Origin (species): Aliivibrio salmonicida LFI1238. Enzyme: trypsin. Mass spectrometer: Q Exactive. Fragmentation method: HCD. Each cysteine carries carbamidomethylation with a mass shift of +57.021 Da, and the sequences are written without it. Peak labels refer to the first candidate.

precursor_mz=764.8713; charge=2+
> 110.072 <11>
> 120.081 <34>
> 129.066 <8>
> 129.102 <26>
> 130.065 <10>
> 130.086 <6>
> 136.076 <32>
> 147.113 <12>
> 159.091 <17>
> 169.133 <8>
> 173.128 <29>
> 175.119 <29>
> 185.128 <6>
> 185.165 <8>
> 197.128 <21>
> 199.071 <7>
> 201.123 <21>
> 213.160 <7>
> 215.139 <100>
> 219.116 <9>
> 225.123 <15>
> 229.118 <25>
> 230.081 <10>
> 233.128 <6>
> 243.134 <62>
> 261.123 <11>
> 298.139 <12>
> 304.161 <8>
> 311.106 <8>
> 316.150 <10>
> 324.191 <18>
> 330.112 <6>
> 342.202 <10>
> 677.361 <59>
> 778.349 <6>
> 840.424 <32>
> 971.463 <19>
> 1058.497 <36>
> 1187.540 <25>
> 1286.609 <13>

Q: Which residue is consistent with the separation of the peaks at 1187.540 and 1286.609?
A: The distance between the peaks is 99.069, which fits the residue mass of valine (V), 99.068.

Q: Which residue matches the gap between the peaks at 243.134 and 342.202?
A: Between the peaks lies a gap of 99.068, matching valine (V), for which the residue mass is 99.068.

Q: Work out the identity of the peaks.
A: 175.119 -> y1, 304.161 -> y2, 677.361 -> y5, 840.424 -> y6, 971.463 -> y7, 1058.497 -> y8, 1187.540 -> y9, 1286.609 -> y10, 243.134 -> b2, 342.202 -> b3, 225.123 -> b2-H2O, 324.191 -> b3-H2O, 215.139 -> a2, 185.165 -> int(IV-CO), 201.123 -> int(VE-CO), 213.160 -> int(IV), 229.118 -> int(VE), 233.128 -> int(YP-CO), 261.123 -> int(YP), 298.139 -> int(VES-H2O), 316.150 -> int(VES), 136.076 -> Imm-Y

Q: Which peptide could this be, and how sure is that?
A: EIVESMYPYIER
P(correct): 0.99

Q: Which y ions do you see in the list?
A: y1, y2, y5, y6, y7, y8, y9 and y10.